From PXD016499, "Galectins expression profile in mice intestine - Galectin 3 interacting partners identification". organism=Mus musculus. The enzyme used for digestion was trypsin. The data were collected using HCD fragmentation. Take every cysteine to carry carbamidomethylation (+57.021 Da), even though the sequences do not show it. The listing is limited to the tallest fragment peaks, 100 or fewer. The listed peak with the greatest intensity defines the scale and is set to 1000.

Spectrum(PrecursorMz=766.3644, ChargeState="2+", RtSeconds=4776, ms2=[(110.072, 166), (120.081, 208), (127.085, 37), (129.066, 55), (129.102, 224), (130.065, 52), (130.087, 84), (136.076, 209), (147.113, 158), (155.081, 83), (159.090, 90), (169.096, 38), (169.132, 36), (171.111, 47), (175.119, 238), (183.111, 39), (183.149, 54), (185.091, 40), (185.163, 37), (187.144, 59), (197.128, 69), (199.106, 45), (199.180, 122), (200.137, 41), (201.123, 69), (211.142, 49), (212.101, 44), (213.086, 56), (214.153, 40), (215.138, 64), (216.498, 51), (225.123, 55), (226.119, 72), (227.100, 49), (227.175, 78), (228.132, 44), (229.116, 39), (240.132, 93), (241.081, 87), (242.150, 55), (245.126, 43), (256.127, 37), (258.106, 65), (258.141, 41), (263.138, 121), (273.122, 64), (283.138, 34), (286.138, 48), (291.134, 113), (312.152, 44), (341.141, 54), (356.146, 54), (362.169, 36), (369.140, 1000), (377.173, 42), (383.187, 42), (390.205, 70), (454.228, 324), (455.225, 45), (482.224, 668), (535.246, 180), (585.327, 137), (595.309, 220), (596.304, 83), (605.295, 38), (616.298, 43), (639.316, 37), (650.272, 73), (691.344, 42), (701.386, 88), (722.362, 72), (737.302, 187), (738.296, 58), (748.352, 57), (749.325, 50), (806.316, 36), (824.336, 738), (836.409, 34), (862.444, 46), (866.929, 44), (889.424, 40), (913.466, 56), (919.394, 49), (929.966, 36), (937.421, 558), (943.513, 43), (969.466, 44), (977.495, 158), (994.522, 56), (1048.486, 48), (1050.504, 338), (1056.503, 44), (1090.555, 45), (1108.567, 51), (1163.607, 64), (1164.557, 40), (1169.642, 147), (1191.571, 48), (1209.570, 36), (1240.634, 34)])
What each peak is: 175.119 [y1 +R] | 377.173 [y3 +SD] | 535.246 [y5 +SA] | 650.272 [y6 +D] | 737.302 [y7 +S] | 824.336 [y8 +S] | 937.421 [y9 +L] | 1050.504 [y10 +L] | 241.081 [b2 +(pyro)-QE] | 369.140 [b3 +Q] | 482.224 [b4 +I] | 595.309 [b5 +L] | 273.122 [y2-NH3] | 213.086 [a2] | 341.141 [a3] | 454.228 [a4] | 183.111 [int LS-H2O] | 199.180 [int IL-CO] | 201.123 [int LS] | 214.153 [int QI-CO] | 227.175 [int IL] | 242.150 [int QI] | 258.106 [int EQ]
Ranked matches:
1. (pyro)-QEQILLSSDSASDR (99%)
Elemental formula: C62H102N18O27
Monoisotopic mass: 1530.7162 Da
Mass error: -1.3 ppm
Backbone bonds with an ion: 10 of 13
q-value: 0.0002
Source protein: Rho guanine nucleotide exchange factor 16 (Arhgef16, Q3U5C8)
Location: 599-612
Measured neutral mass: 1530.714 Da